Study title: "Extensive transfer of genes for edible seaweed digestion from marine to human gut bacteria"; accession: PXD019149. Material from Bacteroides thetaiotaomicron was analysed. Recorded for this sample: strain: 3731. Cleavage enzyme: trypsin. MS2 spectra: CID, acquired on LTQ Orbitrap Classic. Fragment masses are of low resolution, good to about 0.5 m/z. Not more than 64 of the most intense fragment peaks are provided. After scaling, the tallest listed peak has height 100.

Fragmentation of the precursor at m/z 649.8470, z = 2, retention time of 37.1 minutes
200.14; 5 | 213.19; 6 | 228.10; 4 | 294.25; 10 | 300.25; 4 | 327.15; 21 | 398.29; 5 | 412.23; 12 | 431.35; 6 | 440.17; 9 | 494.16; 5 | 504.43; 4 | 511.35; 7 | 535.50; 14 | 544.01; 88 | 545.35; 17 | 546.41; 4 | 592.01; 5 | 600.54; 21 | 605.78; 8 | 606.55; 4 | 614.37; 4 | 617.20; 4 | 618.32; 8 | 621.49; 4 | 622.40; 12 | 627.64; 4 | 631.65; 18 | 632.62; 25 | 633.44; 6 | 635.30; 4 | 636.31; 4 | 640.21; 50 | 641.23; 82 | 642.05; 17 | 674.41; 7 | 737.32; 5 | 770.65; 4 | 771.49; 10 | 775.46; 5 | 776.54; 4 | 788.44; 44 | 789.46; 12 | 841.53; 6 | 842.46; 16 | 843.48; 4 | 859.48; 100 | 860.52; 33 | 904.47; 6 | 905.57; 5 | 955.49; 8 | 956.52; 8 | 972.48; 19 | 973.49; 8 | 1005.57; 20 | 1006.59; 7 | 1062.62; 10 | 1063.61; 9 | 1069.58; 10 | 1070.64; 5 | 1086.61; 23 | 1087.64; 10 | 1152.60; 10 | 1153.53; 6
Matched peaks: y2 +FK at 294.25, y3 +H at 431.35, y4 +N at 545.35, y5 +E at 674.41, y6 +N at 788.44, y7 +A at 859.48, y8 +I at 972.48, y9 +N at 1086.61, y9 2+ at 544.01, y10 2+ +L at 600.54, b2 +VL at 213.19, b3 +N at 327.15, b5 +IA at 511.35, b9 at 1005.57, b10 +F at 1152.60, y6-NH3 at 771.49, y7-H2O at 841.53, y7-NH3 at 842.46, y8-NH3 at 955.49, y9-NH3 at 1069.58, precursor-H2O 2+ at 641.23, y4 isotope at 546.41, y6 isotope at 789.46, y7-NH3 isotope at 843.48, y7 isotope at 860.52, y8 isotope at 973.49, b9 isotope at 1006.59, y9-NH3 isotope at 1070.64, y9 isotope at 1087.64, b10 isotope at 1153.53
Possible identities: {"VLNIANENHFK": "99%"}
Formula: C58H91N17O17; Precursor error: +1.2 ppm; Explained intensity: 68%; Bonds covered: 10 of 10; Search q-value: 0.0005